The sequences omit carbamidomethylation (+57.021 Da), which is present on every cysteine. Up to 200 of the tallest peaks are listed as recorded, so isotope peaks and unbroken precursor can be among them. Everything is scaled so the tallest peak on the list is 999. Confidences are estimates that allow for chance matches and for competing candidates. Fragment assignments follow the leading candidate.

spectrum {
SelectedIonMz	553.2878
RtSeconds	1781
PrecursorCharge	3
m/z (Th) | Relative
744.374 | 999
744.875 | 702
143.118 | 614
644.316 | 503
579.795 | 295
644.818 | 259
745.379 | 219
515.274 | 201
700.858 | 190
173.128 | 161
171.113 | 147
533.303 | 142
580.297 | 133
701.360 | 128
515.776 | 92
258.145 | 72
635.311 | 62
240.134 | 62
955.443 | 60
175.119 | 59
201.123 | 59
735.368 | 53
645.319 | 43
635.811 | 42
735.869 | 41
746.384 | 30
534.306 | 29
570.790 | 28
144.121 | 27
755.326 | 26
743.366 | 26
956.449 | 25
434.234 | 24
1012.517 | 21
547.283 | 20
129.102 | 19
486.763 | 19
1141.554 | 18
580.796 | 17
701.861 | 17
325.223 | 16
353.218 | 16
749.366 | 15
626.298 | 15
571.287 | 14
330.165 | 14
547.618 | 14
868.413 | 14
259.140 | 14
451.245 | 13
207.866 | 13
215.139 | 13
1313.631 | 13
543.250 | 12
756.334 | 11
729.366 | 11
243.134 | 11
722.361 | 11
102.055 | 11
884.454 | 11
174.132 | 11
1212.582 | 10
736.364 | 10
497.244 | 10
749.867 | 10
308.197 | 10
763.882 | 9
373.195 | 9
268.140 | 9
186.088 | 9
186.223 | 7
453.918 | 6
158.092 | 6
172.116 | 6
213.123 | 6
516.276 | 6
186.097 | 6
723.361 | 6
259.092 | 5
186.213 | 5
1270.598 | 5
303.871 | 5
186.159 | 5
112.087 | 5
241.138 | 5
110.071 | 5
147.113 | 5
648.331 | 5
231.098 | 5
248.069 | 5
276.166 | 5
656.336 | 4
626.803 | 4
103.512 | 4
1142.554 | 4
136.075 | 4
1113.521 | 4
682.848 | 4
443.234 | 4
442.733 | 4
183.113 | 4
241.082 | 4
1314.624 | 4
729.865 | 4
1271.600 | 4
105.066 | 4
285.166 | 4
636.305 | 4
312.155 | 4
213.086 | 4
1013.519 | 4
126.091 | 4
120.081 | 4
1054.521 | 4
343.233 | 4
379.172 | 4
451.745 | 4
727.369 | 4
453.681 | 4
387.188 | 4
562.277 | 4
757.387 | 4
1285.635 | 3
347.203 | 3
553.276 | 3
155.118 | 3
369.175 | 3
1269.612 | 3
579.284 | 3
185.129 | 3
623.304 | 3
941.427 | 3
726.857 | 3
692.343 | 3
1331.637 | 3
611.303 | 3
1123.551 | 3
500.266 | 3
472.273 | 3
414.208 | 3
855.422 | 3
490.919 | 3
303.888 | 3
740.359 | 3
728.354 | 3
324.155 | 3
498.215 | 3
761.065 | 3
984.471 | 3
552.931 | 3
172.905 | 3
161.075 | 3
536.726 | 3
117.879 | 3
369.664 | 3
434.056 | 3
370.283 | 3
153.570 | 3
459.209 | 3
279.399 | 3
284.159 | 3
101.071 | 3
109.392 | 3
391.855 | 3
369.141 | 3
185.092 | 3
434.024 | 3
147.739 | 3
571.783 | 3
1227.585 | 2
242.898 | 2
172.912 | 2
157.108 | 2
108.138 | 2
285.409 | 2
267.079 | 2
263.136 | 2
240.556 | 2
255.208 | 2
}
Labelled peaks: y14^2+ 744.374, y14^2+ isotope 744.875, a2 143.118, y12^2+ 644.316, y11^2+ 579.795, y12^2+ isotope 644.818, y14^2+ 2nd isotope 745.379, y10^2+ 515.274, y13^2+ 700.858, internal IS-CO 173.128, b2 171.113, y5 533.303, y11^2+ isotope 580.297, y13^2+ isotope 701.360, y10^2+ isotope 515.776, b3 258.145, y12-H2O^2+ 635.311, b3-H2O 240.134, y1 175.119, internal IS 201.123, y14-H2O^2+ 735.368, y12^2+ 2nd isotope 645.319, y12-H2O^2+ isotope 635.811, y14-H2O^2+ isotope 735.869, y5 isotope 534.306, y11-H2O^2+ 570.790, a2 isotope 144.121, y4 434.234, y10-NH3 1012.517, prec-H2O^3+ 547.283, y9^2+ 486.763, y11-NH3 1141.554, y11^2+ 2nd isotope 580.796, y13^2+ 2nd isotope 701.861, b4-H2O 353.218, y11-H2O^2+ isotope 571.287, internal SLE 330.165, prec-H2O^3+ isotope 547.618, y2-NH3 259.140, y8^2+ 451.245, internal LE-CO 215.139, internal LE 243.134, imm. E 102.055, y8-NH3 884.454, internal IS-CO isotope 174.132, y14-H2O^2+ 2nd isotope 736.364, y7^2+ 373.195, y1-NH3 158.092, b2 isotope 172.116, y10^2+ 2nd isotope 516.276, internal EE 259.092, y12-NH3 1270.598, imm. R-NH3 112.087, b3-H2O isotope 241.138, y6 648.331, internal EE-CO 231.098, y2 276.166, y11-NH3 isotope 1142.554, b14-H2O^2+ 682.848, y8-NH3^2+ isotope 443.234, y8-NH3^2+ 442.733, internal IS-H2O 183.113, internal EE-H2O 241.082, y12-NH3 isotope 1271.600, internal GAR 285.166, internal PDV 312.155, internal PD 213.086, y10-NH3 isotope 1013.519, y8^2+ isotope 451.745, y7-H2O 727.369, y3 347.203, y12-H2O 1269.612, y13-NH3^2+ 692.343, b6-H2O 611.303, b5 500.266, a5 472.273, internal EGAR 414.208, y7-NH3 728.354, internal SLEE 459.209, internal PD-CO 185.092, y11-H2O^2+ 2nd isotope 571.783, y1-H2O 157.108
Possible peptides:
* GISLEEGARPDVSATR - very high, 99%
Modifications: none
Formula: C68H116N22O26
Share of listed intensity explained: 90%
Backbone bonds with an ion: 14 of 15
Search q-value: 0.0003
Species: Homo sapiens
Neutral mass: 1656.842 Da
Order taken from the database: G1-I2

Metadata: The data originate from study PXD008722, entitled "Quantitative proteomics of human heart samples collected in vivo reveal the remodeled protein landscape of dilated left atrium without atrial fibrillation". The specimen is from Homo sapiens. Enzyme used for proteolysis: trypsin. Tandem mass spectra were obtained on Q Exactive by means of HCD fragmentation.